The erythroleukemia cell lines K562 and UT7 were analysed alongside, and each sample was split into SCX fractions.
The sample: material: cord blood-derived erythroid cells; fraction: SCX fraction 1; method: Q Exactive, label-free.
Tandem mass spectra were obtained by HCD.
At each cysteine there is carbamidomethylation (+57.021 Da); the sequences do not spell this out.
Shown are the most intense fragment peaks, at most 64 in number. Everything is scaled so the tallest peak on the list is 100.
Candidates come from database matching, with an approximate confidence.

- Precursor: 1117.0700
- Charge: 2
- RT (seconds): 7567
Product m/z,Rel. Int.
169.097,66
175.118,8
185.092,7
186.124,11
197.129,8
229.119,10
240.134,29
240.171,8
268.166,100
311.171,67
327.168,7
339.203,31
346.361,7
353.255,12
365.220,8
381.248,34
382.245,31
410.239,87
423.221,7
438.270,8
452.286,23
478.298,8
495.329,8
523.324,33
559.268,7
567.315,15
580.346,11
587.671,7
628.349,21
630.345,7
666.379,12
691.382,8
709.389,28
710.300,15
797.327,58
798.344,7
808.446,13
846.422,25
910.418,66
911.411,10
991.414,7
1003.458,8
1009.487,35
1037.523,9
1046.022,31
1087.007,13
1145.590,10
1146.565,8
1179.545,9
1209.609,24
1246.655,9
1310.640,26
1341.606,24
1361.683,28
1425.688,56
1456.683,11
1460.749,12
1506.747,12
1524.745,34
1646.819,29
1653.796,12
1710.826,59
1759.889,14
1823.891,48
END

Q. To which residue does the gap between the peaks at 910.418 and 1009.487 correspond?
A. The match is valine (V): gap 99.069, residue mass 99.068.

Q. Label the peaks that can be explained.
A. y6 = 710.300 | y7 = 797.327 | y8 = 910.418 | y9 = 1009.487 | y11 = 1209.609 | y12 = 1310.640 | y13 = 1425.688 | y14 = 1524.745 | y15 = 1653.796 | y16 = 1710.826 | y17 = 1823.891 | y20 2+ = 1046.022 | b3 = 240.134 | b4 = 311.171 | b5 = 410.239 | b6 = 523.324 | b7 = 580.346 | b8 = 709.389 | b9 = 808.446 | y8-CH4SO = 846.422 | y12-CH4SO = 1246.655 | y13-CH4SO = 1361.683 | y14-CH4SO = 1460.749 | y14-H2O = 1506.747 | y16-CH4SO = 1646.819 | y17-CH4SO = 1759.889 | y20-NH3 2+ = 1037.523 | b8-H2O = 691.382 | a5 = 382.245 | a6 = 495.329 | internal-AP = 169.097 | internal-EV = 229.119 | internal-PAV = 268.166 | internal-APAV = 339.203 | internal-PAVL = 381.248 | internal-PAVLG = 438.270 | internal-PAVLGE = 567.315

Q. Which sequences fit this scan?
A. AAPAVLGEVDTSLVLSSM[+15.9949]EEAK, confident

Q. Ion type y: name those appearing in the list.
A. y6, y7, y8, y9, y11, y12, y13, y14, y15, y16, y17 and y20.

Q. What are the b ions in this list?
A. b3, b4, b5, b6, b7, b8 and b9.

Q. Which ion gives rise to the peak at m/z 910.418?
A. The signal at m/z 910.418 corresponds to y8, namely the last 8 residues (LSSMEEAK), charge 1+.